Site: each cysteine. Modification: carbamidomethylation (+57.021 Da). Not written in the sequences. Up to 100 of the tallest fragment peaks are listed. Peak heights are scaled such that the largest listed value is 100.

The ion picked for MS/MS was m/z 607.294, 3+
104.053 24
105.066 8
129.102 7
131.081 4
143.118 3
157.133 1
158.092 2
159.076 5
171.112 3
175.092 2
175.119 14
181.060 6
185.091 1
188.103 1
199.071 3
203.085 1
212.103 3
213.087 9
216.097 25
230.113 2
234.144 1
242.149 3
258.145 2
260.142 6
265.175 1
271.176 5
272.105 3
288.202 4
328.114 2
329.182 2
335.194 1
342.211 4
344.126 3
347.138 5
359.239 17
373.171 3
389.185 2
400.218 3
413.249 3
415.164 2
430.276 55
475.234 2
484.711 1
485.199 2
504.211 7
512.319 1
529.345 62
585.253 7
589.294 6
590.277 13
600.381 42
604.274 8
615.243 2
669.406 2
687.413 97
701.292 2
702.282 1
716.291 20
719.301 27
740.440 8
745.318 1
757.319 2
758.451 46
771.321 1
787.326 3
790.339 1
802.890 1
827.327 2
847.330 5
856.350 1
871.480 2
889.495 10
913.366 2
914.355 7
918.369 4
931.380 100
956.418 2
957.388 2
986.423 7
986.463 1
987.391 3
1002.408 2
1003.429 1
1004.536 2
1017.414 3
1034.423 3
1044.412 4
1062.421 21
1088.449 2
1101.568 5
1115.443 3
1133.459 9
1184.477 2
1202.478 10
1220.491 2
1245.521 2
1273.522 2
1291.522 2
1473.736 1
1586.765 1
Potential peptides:
- SQMKEDPDMASAVAAIR [firm, 99%]
Elemental formula: C74H126N22O27S2; Matched intensity: 84%; Neutral mass: 1818.860 Da
Fragment matches:
imm. M	104.053
internal-AS-28	131.081
internal-AV-28	143.118
y1-17	158.092
internal-AS	159.076
internal-AV	171.112
y1	175.119
internal-DP-28	185.091
a2	188.103
b2-17	199.071
internal-MA	203.085
internal-ASA-18	212.103
internal-DP	213.087
b2	216.097
internal-ASA	230.113
internal-AVA	242.149
internal-KE	258.145
internal-MK	260.142
y5(2+)	265.175
y2-17	271.176
y2	288.202
internal-DPD	328.114
internal-ASAV	329.182
y3-17	342.211
internal-PDM	344.126
b3	347.138
y3	359.239
internal-KED	373.171
internal-MKE	389.185
y4-17	413.249
internal-PDMA	415.164
y4	430.276
b4	475.234
internal-MKED	504.211
y5-17	512.319
y5	529.345
y6	600.381
b5	604.274
y7-18	669.406
y7	687.413
b6-18	701.292
b6-17	702.282
b6	719.301
y8-18	740.440
y8	758.451
y15(2+)	802.890
y9-18	871.480
y9	889.495
b8-18	913.366
b8-17	914.355
b8	931.380
a9	1034.423
b9-18	1044.412
b9	1062.421
y11	1101.568
b10-18	1115.443
b10	1133.459
b11-18	1202.478
b11	1220.491
b12-18	1273.522
b12	1291.522
y14	1473.736
y15-18	1586.765

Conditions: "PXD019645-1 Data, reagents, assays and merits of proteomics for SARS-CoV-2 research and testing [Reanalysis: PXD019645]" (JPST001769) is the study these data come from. Enzymatic digestion was performed using trypsin. The instrument used was Orbitrap Fusion Lumos.